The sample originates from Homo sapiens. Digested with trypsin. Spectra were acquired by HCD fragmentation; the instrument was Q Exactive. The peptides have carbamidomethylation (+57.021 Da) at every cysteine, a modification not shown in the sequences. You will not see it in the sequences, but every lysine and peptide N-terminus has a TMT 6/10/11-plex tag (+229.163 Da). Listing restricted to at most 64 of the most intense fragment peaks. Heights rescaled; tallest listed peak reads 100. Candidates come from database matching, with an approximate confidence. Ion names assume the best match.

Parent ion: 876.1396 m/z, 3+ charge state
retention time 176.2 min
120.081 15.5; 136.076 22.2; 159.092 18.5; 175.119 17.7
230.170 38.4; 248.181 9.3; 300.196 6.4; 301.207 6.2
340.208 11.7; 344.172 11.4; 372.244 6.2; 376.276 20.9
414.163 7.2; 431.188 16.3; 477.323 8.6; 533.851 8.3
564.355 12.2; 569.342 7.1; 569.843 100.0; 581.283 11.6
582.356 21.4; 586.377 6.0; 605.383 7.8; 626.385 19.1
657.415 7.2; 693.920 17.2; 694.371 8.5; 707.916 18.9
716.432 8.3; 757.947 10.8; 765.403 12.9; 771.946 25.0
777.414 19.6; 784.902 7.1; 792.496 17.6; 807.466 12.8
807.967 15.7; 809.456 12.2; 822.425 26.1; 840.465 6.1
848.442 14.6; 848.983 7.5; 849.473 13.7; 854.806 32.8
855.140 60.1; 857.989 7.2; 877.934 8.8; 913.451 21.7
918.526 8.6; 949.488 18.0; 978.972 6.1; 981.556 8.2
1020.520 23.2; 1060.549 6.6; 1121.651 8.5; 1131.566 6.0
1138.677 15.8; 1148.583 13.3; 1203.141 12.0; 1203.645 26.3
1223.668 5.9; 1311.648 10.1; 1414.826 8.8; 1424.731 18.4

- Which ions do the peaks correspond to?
  175.119 y1 +R, 581.283 y4 +GYW, 694.371 y5 +L, 765.403 y6 +A, 301.207 b1 +A, 372.244 b2 +A, 300.196 b4++ +AR, 1138.677 b9, 569.843 b9++, 626.385 b10++ +L, 1414.826 b11 +Y, 707.916 b11++, 771.946 b12++ +Q, 807.466 b13++ +A, 857.989 b14++ +T, 344.172 y2-NH3, 848.442 y7-CH4SO, 949.488 y8-CH4SO, 1020.520 y9-CH4SO, 1148.583 y10-CH4SO, 1311.648 y11-CH4SO, 1424.731 y12-CH4SO, 582.356 b4-NH3, 340.208 b5-NH3++, 792.496 b6-NH3, 1121.651 b9-NH3, 848.983 b14-H2O++, 849.473 b14-NH3++, 854.806 p-CH4SO+++, 136.076 imm Y, 159.092 imm W, 230.170 intact tag, 807.967 b13++ M+1, 855.140 p-CH4SO+++ M+1

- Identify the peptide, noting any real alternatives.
  AAARPLLTDLYQATM(+15.99)ALGYWR [99%]
Probably mixed in: GVLSAFNFGTVPSNN (2+, m/z 876.96): 431.188 y4, 586.377 b4, 657.415 b5, 918.526 b7, 1223.668 b10